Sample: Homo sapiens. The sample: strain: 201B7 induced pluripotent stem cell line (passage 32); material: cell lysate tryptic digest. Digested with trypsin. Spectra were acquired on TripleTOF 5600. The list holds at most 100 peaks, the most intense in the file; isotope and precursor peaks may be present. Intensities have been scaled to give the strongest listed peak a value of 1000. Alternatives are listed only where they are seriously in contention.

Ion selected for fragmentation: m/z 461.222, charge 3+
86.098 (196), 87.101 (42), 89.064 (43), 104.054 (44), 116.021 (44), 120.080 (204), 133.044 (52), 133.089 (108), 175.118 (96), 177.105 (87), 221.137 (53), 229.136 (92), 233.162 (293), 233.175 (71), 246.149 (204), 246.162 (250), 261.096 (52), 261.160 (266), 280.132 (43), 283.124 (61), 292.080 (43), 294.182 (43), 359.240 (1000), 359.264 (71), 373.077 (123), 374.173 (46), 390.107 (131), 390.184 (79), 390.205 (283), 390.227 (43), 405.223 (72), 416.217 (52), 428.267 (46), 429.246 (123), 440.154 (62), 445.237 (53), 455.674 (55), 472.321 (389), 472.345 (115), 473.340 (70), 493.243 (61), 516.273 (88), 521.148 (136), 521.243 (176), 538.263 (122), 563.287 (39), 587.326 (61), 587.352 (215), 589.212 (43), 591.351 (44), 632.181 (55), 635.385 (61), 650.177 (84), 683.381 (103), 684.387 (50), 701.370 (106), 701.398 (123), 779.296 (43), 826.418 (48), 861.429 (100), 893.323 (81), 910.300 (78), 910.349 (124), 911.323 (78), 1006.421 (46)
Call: FLEMC[Carbamidomethyl]NDLLAR, 99%
Modified residues: carbamidomethylation on C5
Matched intensity: 58%
Backbone bonds with an ion: 8 of 10
Source protein: Heat shock 70 kDa protein 4 (HSPA4, P34932)
Order not shown by the fragments: F1-L2, L9-A10
Ion assignments:
| m/z | ion |
|---|---|
| 86.098 | immonium L/I |
| 87.101 | immonium L/I M+1 |
| 104.054 | immonium M |
| 120.080 | immonium F |
| 133.044 | immonium C(cam) |
| 175.118 | y(1) |
| 233.162 | a(2) |
| 261.160 | b(2) |
| 292.080 | int. MC[Carbamidomethyl] |
| 294.182 | y(5)++ |
| 359.240 | y(3) |
| 374.173 | int. LEM |
| 390.107 | int. C[Carbamidomethyl]ND |
| 390.205 | b(3) |
| 472.321 | y(4) |
| 521.148 | int. MC[Carbamidomethyl]ND |
| 521.243 | b(4) |
| 587.352 | y(5) |
| 683.381 | y(6)-H2O |
| 684.387 | y(6)-H2O M+1 |
| 701.398 | y(6) |
| 861.429 | y(7) |
| 893.323 | b(7)-NH3 |
| 910.349 | b(7) |
| 1006.421 | b(8)-NH3 |